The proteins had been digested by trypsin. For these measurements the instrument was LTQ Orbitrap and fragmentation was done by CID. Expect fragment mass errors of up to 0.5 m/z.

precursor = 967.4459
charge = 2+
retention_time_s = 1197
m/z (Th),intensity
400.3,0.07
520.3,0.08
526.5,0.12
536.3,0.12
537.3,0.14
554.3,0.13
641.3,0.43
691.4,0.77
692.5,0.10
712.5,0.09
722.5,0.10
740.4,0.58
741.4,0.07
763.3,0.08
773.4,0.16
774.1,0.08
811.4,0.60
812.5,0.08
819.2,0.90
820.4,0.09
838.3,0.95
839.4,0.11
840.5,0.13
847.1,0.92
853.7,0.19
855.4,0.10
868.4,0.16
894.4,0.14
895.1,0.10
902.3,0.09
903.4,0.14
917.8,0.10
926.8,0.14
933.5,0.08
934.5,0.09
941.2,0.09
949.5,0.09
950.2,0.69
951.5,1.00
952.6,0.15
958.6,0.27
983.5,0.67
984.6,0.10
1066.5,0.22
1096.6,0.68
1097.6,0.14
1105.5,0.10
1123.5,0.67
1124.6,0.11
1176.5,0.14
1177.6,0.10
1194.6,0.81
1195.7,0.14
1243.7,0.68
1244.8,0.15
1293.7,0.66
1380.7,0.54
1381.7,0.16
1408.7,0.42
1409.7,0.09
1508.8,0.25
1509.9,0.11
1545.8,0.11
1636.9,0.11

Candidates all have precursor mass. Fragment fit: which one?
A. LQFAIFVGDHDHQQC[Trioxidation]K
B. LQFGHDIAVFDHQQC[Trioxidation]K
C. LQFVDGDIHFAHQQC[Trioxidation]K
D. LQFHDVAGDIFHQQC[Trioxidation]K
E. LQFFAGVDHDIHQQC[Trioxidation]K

D

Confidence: 90%
Peak labels: y4 = 554.3, y5 = 691.4, y6 = 838.3, y7 = 951.5, y8 = 1066.5, y9 = 1123.5, y10 = 1194.6, y11 = 1293.7, y12 = 1408.7, y13 = 1545.8, y13^2 = 773.4, y14^2 = 847.1, b4 = 526.5, b5 = 641.3, b6 = 740.4, b7 = 811.4, b8 = 868.4, b9 = 983.5, b10 = 1096.6, b11 = 1243.7, b12 = 1380.7, b13 = 1508.8, b14 = 1636.9, b14^2 = 819.2, b15^2 = 894.4, y4-H2O = 536.3, y4-NH3 = 537.3, y7-H2O = 933.5, y7-NH3 = 934.5, y9-H2O = 1105.5, y10-H2O = 1176.5, b6-H2O = 722.5, a6 = 712.5, a8 = 840.5, p-H2O^2 = 958.6, y5+i = 692.5, b6+i = 741.4, b7+i = 812.5, y6+i = 839.4, y7+i = 952.6, b9+i = 984.6, b10+i = 1097.6, y9+i = 1124.6, y10+i = 1195.7, b11+i = 1244.8, b12+i = 1381.7, y12+i = 1409.7, b13+i = 1509.9